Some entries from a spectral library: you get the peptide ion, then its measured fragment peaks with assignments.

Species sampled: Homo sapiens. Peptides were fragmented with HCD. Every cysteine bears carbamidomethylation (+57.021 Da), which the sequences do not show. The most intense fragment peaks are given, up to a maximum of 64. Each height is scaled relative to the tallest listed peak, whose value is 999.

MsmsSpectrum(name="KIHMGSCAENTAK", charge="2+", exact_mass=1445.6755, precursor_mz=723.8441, mass_to_charge=[110.072,129.102,130.086,138.065,147.113,166.062,175.120,193.108,197.166,218.150,221.140,223.093,224.176,251.149,256.476,269.106,288.204,319.198,323.221,361.235,377.137,379.245,433.239,434.289,458.309,510.291,515.330,550.271,560.851,588.320,594.248,594.739,603.256,606.271,610.300,658.429,773.280,793.351,880.383,888.310,937.402,1014.440,1051.415,1068.445,1128.476,1205.497,1206.477,1229.537], h=[395,833,185,47,299,45,51,286,50,252,63,234,59,171,45,320,213,62,72,107,81,231,76,74,198,81,242,186,304,53,101,57,999,66,253,73,57,59,76,48,751,77,63,708,111,239,56,58], ion=["imm H","y1-H2O","y1-NH3","","y1","","","","","y2","","","b2-H2O","internal-IH","","internal-HM","","y3","","b3-H2O","","b3","y4","","","b4","","","","","y11-H2O++","y11-NH3++","y11++","b11-H2O++","","","","y7","y8","","y9","b9","y10-NH3","y10","","y11","","b11"])
Certainty: 0.99

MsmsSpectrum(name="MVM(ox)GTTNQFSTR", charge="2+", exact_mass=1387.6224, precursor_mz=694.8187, mass_to_charge=[104.054,110.072,112.087,120.081,129.102,130.087,136.076,141.066,147.113,155.119,158.101,166.087,171.112,175.120,177.070,183.113,185.093,203.122,205.064,214.118,219.116,223.060,223.082,226.120,230.083,231.117,247.111,276.165,285.155,304.132,306.113,314.153,363.199,378.152,401.184,419.194,431.208,510.266,538.761,547.764,570.755,573.313,597.298,621.306,630.336,638.323,653.810,662.824,677.324,735.346,752.369,853.418,857.469,942.451,954.461,993.472,994.462,1011.486,1021.467,1067.502,1076.506,1094.521,1140.531,1158.526], h=[258,158,31,46,195,35,30,72,80,27,249,133,34,242,29,28,27,992,211,25,29,30,45,25,31,379,42,32,35,29,37,42,196,127,31,111,94,210,29,145,31,34,27,47,32,110,27,88,39,30,252,429,46,32,173,112,38,999,33,72,33,519,40,240], ion=["imm M","","imm R-NH3","imm F","","","","","","","","","","y1","internal-M(ox)G-CO","","","a2","internal-M(ox)G","","internal-VM(ox)-CO","","","","","b2","internal-VM(ox)","y2","","internal-VM(ox)G","internal-M(ox)GT","b3-CH4SO","y3","b3","","","","y4","","","y10-H2O++","","","y5-NH3","","y5","","precursor-CH4SO++","","y6-NH3","y6","y7","","","y8","y9-H2O","y9-NH3","y9","","","","y10-CH4SO","","y10"])
Certainty: 0.99

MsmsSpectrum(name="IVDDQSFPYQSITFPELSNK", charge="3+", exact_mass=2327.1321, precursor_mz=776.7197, mass_to_charge=[101.071,102.055,104.053,110.071,120.081,129.102,130.086,136.076,137.116,143.118,147.113,155.081,159.091,169.098,171.113,173.129,175.119,185.128,185.165,187.144,197.129,198.088,199.181,200.139,201.124,213.087,213.160,215.139,216.098,227.102,227.175,228.134,233.129,242.077,242.150,243.133,244.093,254.151,261.125,261.158,341.146,344.187,348.188,389.182,458.201,461.275,468.260,476.206,507.746,571.275,673.337,676.323,687.367,697.814,787.362,789.376,805.369,834.437,837.434,935.484,1014.488,1135.592,1136.612,1161.042], h=[327,200,100,132,999,242,101,574,113,119,189,92,137,81,118,168,148,164,540,99,93,114,142,114,183,109,320,154,82,168,81,147,137,117,93,87,93,99,137,159,87,147,157,246,155,114,96,88,86,95,85,167,732,301,114,107,173,270,112,525,82,175,99,82], ion=["imm Q","imm E","","","imm F","y1-H2O","y1-NH3","imm Y","","","y1","","","","","internal-SI-CO","","","a2","internal-IT-CO","internal-IT-H2O","internal-QS-H2O","","","internal-SI","","b2","internal-IT","internal-QS","internal-PE","","","internal-PY-CO","","","internal-EL","internal-DQ","","internal-PY","y2","","y6++","y3","internal-PYQ","","y4","","","","b5","","","y6","","b7-H2O","","b7","y7","","y8","","y10","",""])
Certainty: 0.99

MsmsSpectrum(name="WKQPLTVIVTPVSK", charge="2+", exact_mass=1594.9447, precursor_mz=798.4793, mass_to_charge=[120.081,129.102,147.112,159.092,170.060,175.119,197.128,215.139,222.122,234.144,255.143,285.154,286.136,298.155,315.182,331.233,333.087,340.157,351.169,369.177,387.192,405.222,423.224,425.231,426.218,430.266,443.240,508.689,524.346,531.312,560.757,565.237,593.816,623.404,630.385,632.387,655.772,668.312,724.460,728.391,743.463,745.950,763.465,790.390,791.380,842.533,861.429,881.460,943.580,990.473,997.625,1016.371,1104.588,1137.541,1153.718,1155.712,1211.602,1212.584,1213.602,1215.583,1264.747,1281.787,1580.158,1590.695], h=[150,258,56,130,125,38,38,138,41,132,31,128,36,437,317,39,34,31,30,45,31,59,31,54,52,259,706,54,68,137,39,55,42,42,68,220,171,40,57,133,177,49,39,59,51,46,65,60,74,123,71,71,43,166,999,70,213,149,51,50,200,238,49,43], ion=["","y1-H2O","y1","imm W","","","internal-PV","internal-LT","","y2","","","","b2-NH3","b2","","","","","","","","","b3-H2O","b3-NH3","y4","b3","","internal-PLTVI","y5","","","","","y6","","","","","","y7","","","","","y8","","","y9","","","","","","y11","","","","","","y12-NH3","y12","",""])
Certainty: 0.99